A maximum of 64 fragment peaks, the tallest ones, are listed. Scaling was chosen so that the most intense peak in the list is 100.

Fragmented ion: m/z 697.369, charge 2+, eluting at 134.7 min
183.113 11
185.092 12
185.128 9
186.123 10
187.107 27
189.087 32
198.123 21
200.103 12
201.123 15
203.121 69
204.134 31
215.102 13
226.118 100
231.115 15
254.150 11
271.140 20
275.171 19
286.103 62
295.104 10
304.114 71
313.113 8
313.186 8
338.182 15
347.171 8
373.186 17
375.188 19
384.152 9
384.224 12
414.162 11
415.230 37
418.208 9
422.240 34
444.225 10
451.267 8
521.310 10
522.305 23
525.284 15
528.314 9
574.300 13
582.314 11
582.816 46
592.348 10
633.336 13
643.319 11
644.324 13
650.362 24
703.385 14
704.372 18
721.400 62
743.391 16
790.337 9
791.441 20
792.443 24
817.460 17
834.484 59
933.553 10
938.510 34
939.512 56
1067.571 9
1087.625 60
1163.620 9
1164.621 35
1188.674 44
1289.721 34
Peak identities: y2 +GK = 204.134; y3 +A = 275.171; y4 +F = 422.240; y5 +V = 521.310; y6 +A = 592.348; y8 +AQ = 791.441; y9 +F = 938.510; y11 +PQ = 1163.620; y11++ = 582.314; b2 +MV = 231.115; y2-H2O = 186.123; y2-NH3 = 187.107; a2 = 203.121; internal AQA = 271.140; internal QFA = 347.171; internal PQF = 373.186; internal FAQA = 418.208; internal PQFA = 444.225; internal PQFAQA = 643.319
Suggested sequence: MVPQFAQAVFAGK
Match probability: 0.99
PTMs: none; Monoisotopic mass: 1392.7224 Da; Share of listed intensity explained: 25%; Bond coverage: 8 of 12; Taxon: Chlorobaculum tepidum; Observed mass: 1392.723 Da; Stretches of unproven order: M1-V2, P3-Q4, A6-Q7, G12-K13

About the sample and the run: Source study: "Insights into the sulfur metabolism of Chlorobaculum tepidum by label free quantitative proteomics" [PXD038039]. The sample was taken from Chlorobaculum tepidum TLS. Sample details: material: whole cell lysate; time: 20 hours post incubation. The peptides come from proteins digested with trypsin. Fragmentation: HCD.